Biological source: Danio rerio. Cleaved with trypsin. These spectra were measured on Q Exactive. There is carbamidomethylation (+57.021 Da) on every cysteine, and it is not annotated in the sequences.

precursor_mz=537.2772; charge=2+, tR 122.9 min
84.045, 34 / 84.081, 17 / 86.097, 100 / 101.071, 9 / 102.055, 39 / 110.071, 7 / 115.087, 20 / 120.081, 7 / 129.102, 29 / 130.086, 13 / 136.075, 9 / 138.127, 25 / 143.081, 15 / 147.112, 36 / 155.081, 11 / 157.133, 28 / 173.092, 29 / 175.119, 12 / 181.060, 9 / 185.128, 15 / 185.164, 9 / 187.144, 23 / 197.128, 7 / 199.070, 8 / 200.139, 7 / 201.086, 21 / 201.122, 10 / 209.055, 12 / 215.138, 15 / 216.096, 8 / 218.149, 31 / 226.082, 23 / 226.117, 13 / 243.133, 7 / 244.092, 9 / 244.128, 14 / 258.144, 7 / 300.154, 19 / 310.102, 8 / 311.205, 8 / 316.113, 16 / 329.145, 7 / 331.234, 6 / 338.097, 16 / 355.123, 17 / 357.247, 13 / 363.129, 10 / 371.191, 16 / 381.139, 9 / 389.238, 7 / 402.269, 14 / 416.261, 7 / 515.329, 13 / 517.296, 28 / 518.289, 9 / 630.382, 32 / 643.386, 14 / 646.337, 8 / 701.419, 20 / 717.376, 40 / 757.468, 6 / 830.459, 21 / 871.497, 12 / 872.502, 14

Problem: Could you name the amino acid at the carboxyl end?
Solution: It is lysine (K).

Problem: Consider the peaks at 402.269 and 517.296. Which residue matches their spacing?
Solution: The interval measures 115.027 and matches aspartate (D), residue mass 115.027.

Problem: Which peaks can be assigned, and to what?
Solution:
147.112: y1
218.149: y2
331.234: y3
402.269: y4
517.296: y5
630.382: y6
701.419: y7
830.459: y8
244.092: b2
129.102: y1-H2O
130.086: y1-NH3
200.139: y2-H2O
201.122: y2-NH3
226.082: b2-H2O
355.123: b3-H2O
102.055: a1
216.096: a2
300.154: internal ALD
371.191: internal ALDA
84.045: immonium E-H2O
84.081: immonium K-NH3
86.097: immonium L/I

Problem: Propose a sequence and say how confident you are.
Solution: ENEALDAIAK [99%]

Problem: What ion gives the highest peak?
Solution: The annotation at m/z 86.097 is immonium L/I, which stands for the immonium ion of leucine or isoleucine.

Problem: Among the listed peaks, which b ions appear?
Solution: b2.

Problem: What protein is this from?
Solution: RNA-binding protein 14 (zgc:77262, Q6P0G2), residues 121 to 130.